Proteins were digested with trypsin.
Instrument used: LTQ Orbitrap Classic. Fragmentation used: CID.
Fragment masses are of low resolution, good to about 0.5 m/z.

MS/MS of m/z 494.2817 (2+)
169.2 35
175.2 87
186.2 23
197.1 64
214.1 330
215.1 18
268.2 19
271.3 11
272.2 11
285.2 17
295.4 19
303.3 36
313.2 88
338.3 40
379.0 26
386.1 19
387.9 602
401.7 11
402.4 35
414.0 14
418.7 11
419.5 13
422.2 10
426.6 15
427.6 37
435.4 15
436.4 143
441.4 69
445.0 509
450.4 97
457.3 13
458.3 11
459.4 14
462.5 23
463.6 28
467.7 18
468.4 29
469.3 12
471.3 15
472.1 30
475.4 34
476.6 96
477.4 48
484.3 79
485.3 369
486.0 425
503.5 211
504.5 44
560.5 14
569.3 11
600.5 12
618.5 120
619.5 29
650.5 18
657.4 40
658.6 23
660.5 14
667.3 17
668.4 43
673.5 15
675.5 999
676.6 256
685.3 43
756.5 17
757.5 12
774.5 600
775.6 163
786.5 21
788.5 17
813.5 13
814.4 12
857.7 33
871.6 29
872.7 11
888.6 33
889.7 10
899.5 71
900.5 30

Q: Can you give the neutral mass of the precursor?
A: It is 986.549 Da, since (m/z − 1.00728) × 2 gives that value.

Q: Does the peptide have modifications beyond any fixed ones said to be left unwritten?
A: No, there is none to report.

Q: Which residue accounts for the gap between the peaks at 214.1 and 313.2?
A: Delta = 99.1; match: valine (V) (residue mass 99.1).

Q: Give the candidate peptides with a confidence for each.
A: VNVGDTVKR, 99%

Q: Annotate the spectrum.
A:
- 175.2: y1
- 186.2: a2
- 197.1: b2-NH3
- 214.1: b2
- 303.3: y2
- 313.2: b3
- 338.3: y6^2
- 387.9: y7^2
- 402.4: y3
- 445.0: y8^2
- 468.4: b5-NH3
- 469.3: b5-NH3 13C
- 503.5: y4
- 504.5: y4 13C
- 618.5: y5
- 619.5: y5 13C
- 668.4: b7-NH3
- 675.5: y6
- 676.6: y6 13C
- 685.3: b7
- 774.5: y7
- 775.6: y7 13C
- 871.6: y8-NH3
- 872.7: y8-NH3 13C
- 888.6: y8
- 889.7: y8 13C

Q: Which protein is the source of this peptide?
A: Biotin/lipoyl-binding protein (GAN93_21885, A0A7J5JCR9), residues 91 to 99 (not unique: other genes encoding it, 2).